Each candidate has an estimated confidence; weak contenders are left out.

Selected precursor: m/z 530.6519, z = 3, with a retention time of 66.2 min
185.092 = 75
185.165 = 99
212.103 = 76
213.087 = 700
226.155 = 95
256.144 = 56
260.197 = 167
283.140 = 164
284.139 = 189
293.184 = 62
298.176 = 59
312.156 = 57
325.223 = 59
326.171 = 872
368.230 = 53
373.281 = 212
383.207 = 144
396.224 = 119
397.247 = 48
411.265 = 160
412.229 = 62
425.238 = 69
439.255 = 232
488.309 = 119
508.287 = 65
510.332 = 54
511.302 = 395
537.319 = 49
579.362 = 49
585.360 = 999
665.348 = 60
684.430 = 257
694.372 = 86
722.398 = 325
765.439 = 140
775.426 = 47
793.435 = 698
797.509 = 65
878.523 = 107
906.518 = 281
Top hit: KPWVPGGALVPDLLK (firm, 99%)
PTMs: none; Calculated monoisotopic mass: 1588.9341 Da; Mass error: -0.1 ppm; Share of listed intensity explained: 89%; Bond coverage: 10 of 14; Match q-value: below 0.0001; Protein: Cilia-and flagella-associated protein 96 (LMXM_09_0210, E9AMM0); Measured neutral mass: 1588.934 Da; Residues the ladder does not order: K1-P2, P5-G7, L14-K15
Marked peaks:
185.092 = 75 int(PD-CO)
185.165 = 99 ?
212.103 = 76 int(PGG)
213.087 = 700 int(PD)
226.155 = 95 b2
256.144 = 56 int(PW-CO)
260.197 = 167 y2
283.140 = 164 int(PGGA)
284.139 = 189 int(PW)
293.184 = 62 y5²⁺
298.176 = 59 ?
312.156 = 57 int(VPD)
325.223 = 59 ?
326.171 = 872 int(PDL)
368.230 = 53 ?
373.281 = 212 y3
383.207 = 144 int(PWV)
396.224 = 119 int(PGGAL)
397.247 = 48 ?
411.265 = 160 ?
412.229 = 62 b3
425.238 = 69 int(LVPD)
439.255 = 232 int(PDLL)
488.309 = 119 y4
508.287 = 65 ?
510.332 = 54 ?
511.302 = 395 b4
537.319 = 49 ?
579.362 = 49 ?
585.360 = 999 y5
665.348 = 60 ?
684.430 = 257 y6
694.372 = 86 ?
722.398 = 325 b7
765.439 = 140 a8
775.426 = 47 b8-H2O
793.435 = 698 b8
797.509 = 65 y7
878.523 = 107 a9
906.518 = 281 b9

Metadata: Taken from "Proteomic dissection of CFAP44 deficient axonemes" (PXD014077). The sample was obtained from Leishmania mexicana MHOM/GT/2001/U1103. Sample conditions: strain: MHOM/GT/2001/U1103 Cas9 T7; material: flagellar skeletons (axonemes) of promastigotes; genotype: parental (Cas9 T7); extract: detergent- and salt-insoluble flagellar skeleton fraction. Proteolysis: trypsin. Peptides were fragmented with HCD and the spectra were recorded on Q Exactive.